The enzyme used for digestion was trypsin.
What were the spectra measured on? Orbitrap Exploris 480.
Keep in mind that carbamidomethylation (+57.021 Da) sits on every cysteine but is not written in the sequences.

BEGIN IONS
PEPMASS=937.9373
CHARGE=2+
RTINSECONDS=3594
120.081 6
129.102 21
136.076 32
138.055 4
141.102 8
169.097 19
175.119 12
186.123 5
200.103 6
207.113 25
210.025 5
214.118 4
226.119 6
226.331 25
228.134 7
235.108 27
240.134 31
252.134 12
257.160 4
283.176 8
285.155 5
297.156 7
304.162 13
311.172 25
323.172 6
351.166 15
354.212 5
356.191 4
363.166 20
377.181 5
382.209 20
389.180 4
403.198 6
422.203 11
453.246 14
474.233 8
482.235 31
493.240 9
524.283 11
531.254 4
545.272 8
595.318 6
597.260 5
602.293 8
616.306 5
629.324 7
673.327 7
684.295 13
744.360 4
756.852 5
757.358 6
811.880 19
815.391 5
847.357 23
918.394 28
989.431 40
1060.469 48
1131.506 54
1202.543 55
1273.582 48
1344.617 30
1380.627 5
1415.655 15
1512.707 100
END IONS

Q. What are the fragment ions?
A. 136.076 (immonium Y), 141.102 (internal-PA-CO), 169.097 (internal-PA), 175.119 (y1), 200.103 (internal-AQ), 207.113 (a2), 214.118 (internal-AAA), 226.119 (internal-QP), 235.108 (b2), 240.134 (internal-PAA), 285.155 (internal-AAAA), 297.156 (internal-AQP), 311.172 (internal-PAAA), 363.166 (b3), 377.181 (internal-AAAY), 382.209 (internal-PAAAA), 453.246 (internal-PAAAAA), 482.235 (y4), 531.254 (b5), 597.260 (y5), 602.293 (b6), 673.327 (b7), 684.295 (y6), 744.360 (b8), 756.852 (y16++), 757.358 (y16++ isotope), 811.880 (y17-H2O++), 847.357 (y7), 918.394 (y8), 989.431 (y9), 1060.469 (y10), 1131.506 (y11), 1202.543 (y12), 1273.582 (y13), 1344.617 (y14), 1415.655 (y15), 1512.707 (y16)

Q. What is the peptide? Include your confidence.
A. YAQPAAAAAAAAYSDSYGR
Assignment confidence: 0.99

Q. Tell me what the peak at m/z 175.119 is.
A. The ion y1 gives the peak at m/z 175.119; it corresponds to the last residue (R), charge 1+.

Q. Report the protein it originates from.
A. RNA binding protein fox-1 homolog (Rbfox3, A6HL63), residues 320 to 338.

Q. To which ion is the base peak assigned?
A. m/z: 1512.707 | Ion: y16 | Description: the last 16 residues (PAAAAAAAAYSDSYGR), charge 1+

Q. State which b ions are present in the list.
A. b2, b3, b5, b6, b7 and b8.